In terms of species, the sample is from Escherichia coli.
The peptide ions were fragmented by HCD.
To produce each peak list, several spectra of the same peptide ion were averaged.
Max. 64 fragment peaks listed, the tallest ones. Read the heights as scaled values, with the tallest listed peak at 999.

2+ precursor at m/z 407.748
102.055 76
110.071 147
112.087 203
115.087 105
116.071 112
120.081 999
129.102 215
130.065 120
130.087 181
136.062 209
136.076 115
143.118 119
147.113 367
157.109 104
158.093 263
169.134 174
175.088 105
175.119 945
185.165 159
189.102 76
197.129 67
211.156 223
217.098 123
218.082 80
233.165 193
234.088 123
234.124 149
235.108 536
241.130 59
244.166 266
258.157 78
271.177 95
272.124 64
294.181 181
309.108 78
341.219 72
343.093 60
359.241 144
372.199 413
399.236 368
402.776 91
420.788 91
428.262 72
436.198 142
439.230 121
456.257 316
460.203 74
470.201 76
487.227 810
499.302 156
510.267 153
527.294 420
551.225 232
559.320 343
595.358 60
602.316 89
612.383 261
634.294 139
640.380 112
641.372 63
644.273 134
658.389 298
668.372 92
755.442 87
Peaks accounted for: y1 175.119, b5 527.294, parent-NH3²⁺ 399.236, y5 559.320, b4 456.257, y6 658.389, y1-NH3 158.093, a6 612.383, imm R-NH3 112.087, a5 499.302, b5-NH3 510.267, y3 359.241, b4-NH3 439.230, b6 640.380, y1-H2O 157.109, y2-NH3 271.177, imm E 102.055, a4 428.262, int AEA 272.124, b6 iso1 641.372
Possible identities:
  RVAEALR, 99%
Formula: C34H63N13O10; Calculated mass: 813.4821 Da; Matched intensity: 36%; Order taken from the database: A3-E4